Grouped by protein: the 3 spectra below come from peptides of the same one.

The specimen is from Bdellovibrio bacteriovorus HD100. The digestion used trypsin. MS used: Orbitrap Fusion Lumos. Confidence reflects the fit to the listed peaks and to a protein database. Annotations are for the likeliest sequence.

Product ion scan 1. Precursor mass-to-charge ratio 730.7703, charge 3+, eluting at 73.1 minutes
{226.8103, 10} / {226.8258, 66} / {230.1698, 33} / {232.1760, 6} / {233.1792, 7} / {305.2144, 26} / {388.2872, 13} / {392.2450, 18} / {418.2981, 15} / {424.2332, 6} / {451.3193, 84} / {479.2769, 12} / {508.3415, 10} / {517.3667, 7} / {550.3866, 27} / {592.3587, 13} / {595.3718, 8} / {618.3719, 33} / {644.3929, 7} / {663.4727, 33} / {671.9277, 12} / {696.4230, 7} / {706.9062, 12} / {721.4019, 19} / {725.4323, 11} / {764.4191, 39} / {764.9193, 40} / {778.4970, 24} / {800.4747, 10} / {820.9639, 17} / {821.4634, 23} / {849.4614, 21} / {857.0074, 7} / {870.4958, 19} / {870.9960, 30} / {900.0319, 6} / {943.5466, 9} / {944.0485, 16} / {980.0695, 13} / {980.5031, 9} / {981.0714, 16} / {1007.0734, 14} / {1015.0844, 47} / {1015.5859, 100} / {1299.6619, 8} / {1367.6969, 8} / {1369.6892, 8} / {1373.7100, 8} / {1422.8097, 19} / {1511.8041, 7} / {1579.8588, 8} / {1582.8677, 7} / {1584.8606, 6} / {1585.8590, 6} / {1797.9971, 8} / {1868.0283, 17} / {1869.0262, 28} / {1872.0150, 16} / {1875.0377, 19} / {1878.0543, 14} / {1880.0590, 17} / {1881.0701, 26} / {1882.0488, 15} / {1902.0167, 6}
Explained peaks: {"451.3193": "y1 +K[+304.2071]", "550.3866": "y2 +V", "663.4727": "y3 +L", "778.4970": "y4 +D", "900.0319": "y10^2", "392.2450": "b1 +[+304.2071]-S", "479.2769": "b2 +S", "592.3587": "b3 +L", "721.4019": "b4 +E", "849.4614": "b5 +Q", "980.5031": "b6 +M", "706.9062": "b7^2 +K[+304.2071]", "764.4191": "b8^2 +D", "820.9639": "b9^2 +L", "870.4958": "b10^2 +V", "821.4634": "a5", "305.2144": "cleaved tag", "764.9193": "b8^2+i", "870.9960": "b10^2+i"}
Top hit: [+304.2071]-SSLEQMK[+304.2071]DLVK[+304.2071]
Est. probability: 99%

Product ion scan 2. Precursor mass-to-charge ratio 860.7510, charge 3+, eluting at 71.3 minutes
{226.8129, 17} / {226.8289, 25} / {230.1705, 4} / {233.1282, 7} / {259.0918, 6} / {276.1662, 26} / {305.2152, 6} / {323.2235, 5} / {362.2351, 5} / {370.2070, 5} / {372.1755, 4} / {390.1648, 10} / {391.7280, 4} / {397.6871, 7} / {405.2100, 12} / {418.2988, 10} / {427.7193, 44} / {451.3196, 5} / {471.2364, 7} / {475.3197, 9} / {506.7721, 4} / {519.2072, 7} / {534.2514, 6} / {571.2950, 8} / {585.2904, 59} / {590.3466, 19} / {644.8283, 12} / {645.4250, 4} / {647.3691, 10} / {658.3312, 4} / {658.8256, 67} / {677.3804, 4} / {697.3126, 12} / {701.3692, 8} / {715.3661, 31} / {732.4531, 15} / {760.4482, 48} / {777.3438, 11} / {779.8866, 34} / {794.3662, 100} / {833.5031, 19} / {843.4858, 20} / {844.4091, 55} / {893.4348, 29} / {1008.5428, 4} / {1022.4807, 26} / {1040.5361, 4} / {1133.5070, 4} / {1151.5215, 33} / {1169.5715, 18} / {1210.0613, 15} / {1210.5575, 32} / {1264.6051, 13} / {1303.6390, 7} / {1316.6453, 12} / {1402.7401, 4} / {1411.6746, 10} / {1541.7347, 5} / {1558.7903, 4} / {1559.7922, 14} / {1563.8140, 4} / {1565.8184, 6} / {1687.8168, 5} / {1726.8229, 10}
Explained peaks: {"276.1662": "y2 +TR", "405.2100": "y3 +E", "534.2514": "y4 +E", "697.3126": "y5 +Y", "794.3662": "y6 +P", "397.6871": "y6^2", "893.4348": "y7 +V", "1022.4807": "y8 +E", "1151.5215": "y9 +E", "1264.6051": "y10 +I", "1411.6746": "y11 +F", "1726.8229": "y14 +SVE", "370.2070": "b3^2 +[+304.2071]-YRD", "427.7193": "b4^2 +D", "471.2364": "b5^2 +S", "1040.5361": "b6 +V", "1169.5715": "b7 +E", "585.2904": "b7^2", "1316.6453": "b8 +F", "658.8256": "b8^2", "715.3661": "b9^2 +I", "779.8866": "b10^2 +E", "1687.8168": "b11 +E", "844.4091": "b11^2", "777.3438": "y6-NH3", "1133.5070": "y9-H2O", "1541.7347": "b10-NH3", "259.0918": "int. EE", "372.1755": "int. IEE", "390.1648": "int. PYE", "519.2072": "int. PYEE", "305.2152": "cleaved tag"}
Top hit: [+304.2071]-YRDDSVEFIEEVPYEETR
Est. probability: 99%

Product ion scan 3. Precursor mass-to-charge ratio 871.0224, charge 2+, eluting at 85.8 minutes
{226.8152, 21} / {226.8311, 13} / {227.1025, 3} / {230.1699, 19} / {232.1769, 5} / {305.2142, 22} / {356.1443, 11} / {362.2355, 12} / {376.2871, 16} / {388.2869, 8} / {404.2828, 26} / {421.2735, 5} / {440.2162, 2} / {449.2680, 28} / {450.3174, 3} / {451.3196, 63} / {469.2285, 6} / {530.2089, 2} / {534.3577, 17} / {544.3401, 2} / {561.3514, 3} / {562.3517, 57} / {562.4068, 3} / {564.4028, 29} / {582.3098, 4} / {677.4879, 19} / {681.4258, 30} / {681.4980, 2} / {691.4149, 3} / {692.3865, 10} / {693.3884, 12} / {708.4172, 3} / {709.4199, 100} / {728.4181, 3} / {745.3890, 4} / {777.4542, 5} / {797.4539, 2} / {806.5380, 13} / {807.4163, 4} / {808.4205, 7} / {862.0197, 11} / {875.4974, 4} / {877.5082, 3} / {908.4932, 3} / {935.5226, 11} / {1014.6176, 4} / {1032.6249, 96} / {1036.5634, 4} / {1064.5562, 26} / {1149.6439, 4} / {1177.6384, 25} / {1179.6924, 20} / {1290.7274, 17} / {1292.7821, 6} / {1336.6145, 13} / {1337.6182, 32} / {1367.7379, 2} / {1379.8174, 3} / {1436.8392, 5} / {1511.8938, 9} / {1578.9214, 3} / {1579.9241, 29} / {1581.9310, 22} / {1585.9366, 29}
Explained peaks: {"451.3196": "y1 +K[+304.2071]", "564.4028": "y2 +L", "677.4879": "y3 +L", "806.5380": "y4 +E", "1032.6249": "y6 +PE", "1179.6924": "y7 +F", "1292.7821": "y8 +L", "1379.8174": "y9 +S", "362.2355": "b1 +[+304.2071]-G", "449.2680": "b2 +S", "562.3517": "b3 +L", "709.4199": "b4 +F", "935.5226": "b6 +PE", "1064.5562": "b7 +E", "1177.6384": "b8 +L", "1290.7274": "b9 +L", "1014.6176": "y6-H2O", "544.3401": "b3-H2O", "691.4149": "b4-H2O", "421.2735": "a2", "534.3577": "a3", "681.4258": "a4", "1036.5634": "a7", "1149.6439": "a8", "862.0197": "p-H2O^2", "227.1025": "int. PE", "356.1443": "int. PEE", "469.2285": "int. PEEL", "582.3098": "int. PEELL", "305.2142": "cleaved tag"}
Top hit: [+304.2071]-GSLFPEELLK[+304.2071]
Est. probability: 99%

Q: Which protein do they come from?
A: Soluble lytic murein transglycosylase (Bd1285, Q6MNH0).

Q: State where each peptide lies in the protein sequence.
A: SSLEQMKDLVK (413-423), YRDDSVEFIEEVPYEETR (696-713), GSLFPEELLK (735-744).

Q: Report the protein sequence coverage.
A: Coverage = 39/747 residues = 5%.